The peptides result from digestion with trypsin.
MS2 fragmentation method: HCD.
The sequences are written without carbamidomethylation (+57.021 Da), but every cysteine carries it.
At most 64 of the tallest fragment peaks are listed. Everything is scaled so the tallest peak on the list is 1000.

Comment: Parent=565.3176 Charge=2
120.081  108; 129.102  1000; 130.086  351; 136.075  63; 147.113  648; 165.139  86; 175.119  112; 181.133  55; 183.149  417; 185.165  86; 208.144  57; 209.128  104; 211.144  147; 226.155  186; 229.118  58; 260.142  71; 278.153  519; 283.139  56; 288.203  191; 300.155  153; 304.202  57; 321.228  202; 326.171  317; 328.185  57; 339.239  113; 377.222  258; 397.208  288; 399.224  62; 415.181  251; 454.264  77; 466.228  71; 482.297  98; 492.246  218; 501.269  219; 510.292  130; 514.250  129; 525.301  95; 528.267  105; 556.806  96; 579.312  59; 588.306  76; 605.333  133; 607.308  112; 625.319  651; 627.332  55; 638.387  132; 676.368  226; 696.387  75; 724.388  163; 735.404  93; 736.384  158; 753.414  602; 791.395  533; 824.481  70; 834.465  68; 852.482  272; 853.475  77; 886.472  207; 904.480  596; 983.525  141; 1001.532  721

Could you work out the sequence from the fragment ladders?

The uncharged mass of the precursor at m/z 565.3176 (2+) is 1128.621 Da.

With water plus a proton (19.018) as the starting point, the y ladder from the C-terminus reads:
y1 147.113: +128.095 = K
y2 278.153: +131.040 = M
y3 377.222: +99.069 = V
y4 492.246: +115.024 = D
y5 605.333: +113.087 = L/I
y6 676.368: +71.035 = A
y7 791.395: +115.027 = possibly D
y8 904.480: +113.085 = L/I
y9 1001.532: +97.052 = P
From the final y ion to the full peptide (MH+): 128.10 = K

b series, read from the N-terminus, starting from a proton (1.007):
b2 226.155: +225.148 = a gap, perhaps K + P
b3 339.239: +113.084 = L/I
b4 454.264: +115.025 = possibly D
b5 525.301: +71.037 = A
b6 638.387: +113.086 = L/I
b7 753.414: +115.027 = D
b8 852.482: +99.068 = V
b9 983.525: +131.043 = M
From the final b ion to the full peptide (MH+, water subtracted): 128.09 = K

That gives KPL[115.025 Da]ALDVMK; these steps do not settle the rest. Read L as L or I.

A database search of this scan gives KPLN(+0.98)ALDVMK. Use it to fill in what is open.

N(+0.98) accounts for the 115.025 gap (calc. 115.027).
Peptide mass: 1128.621 Da (calculated).

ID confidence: confident, 99%
Assignments:
129.102,y1-H2O
130.086,y1-NH3
147.113,y1
183.149,int PL-CO
208.144,b2-H2O
209.128,b2-NH3
211.144,int PL
226.155,b2
229.118,int LN(+0.98)
260.142,y2-H2O
278.153,y2
300.155,int LN(+0.98)A
321.228,b3-H2O
326.171,int PLN(+0.98)
328.185,int LDV
339.239,b3
377.222,y3
397.208,int PLN(+0.98)A
399.224,int ALDV
415.181,int N(+0.98)ALD
454.264,b4
492.246,y4
501.269,y9²⁺
510.292,int PLN(+0.98)AL
525.301,b5
556.806,prec-NH3²⁺
588.306,y5-NH3
605.333,y5
625.319,int PLN(+0.98)ALD
638.387,b6
676.368,y6
735.404,b7-H2O
736.384,b7-NH3
753.414,b7
791.395,y7
834.465,b8-H2O
852.482,b8
886.472,y8-H2O
904.480,y8
983.525,b9
1001.532,y9